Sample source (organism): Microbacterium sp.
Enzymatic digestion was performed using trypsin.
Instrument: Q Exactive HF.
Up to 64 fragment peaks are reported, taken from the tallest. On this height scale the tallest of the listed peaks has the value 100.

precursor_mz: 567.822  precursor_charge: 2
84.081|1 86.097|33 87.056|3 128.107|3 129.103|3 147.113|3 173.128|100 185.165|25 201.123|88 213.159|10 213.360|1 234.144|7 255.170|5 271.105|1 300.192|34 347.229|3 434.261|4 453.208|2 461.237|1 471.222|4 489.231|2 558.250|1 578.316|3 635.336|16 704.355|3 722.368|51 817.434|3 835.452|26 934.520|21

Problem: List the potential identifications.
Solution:
1. SIVISGGSSLSK	0.99

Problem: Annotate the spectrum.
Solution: 147.113 is y1, 234.144 is y2, 347.229 is y3, 434.261 is y4, 578.316 is y6, 635.336 is y7, 722.368 is y8, 835.452 is y9, 934.520 is y10, 201.123 is b2, 300.192 is b3, 129.103 is y1-H2O, 704.355 is y8-H2O, 817.434 is y9-H2O, 173.128 is a2, 185.165 is IV-CO internal, 213.159 is IV internal, 84.081 is imm(K-NH3), 86.097 is imm(L/I)

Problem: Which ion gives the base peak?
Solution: The ion observed at m/z 173.128 is a2. It represents the first 2 residues (SI), charge 1+, minus CO.

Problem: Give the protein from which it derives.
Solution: Chaperone protein DnaK (dnaK_2, A0A4Y4B644, Microbacterium maritypicum), residues 474 to 485; the same sequence is also encoded elsewhere (other genes: 1).

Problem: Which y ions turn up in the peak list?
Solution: y1, y2, y3, y4, y6, y7, y8, y9 and y10.

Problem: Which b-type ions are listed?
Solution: b2 and b3.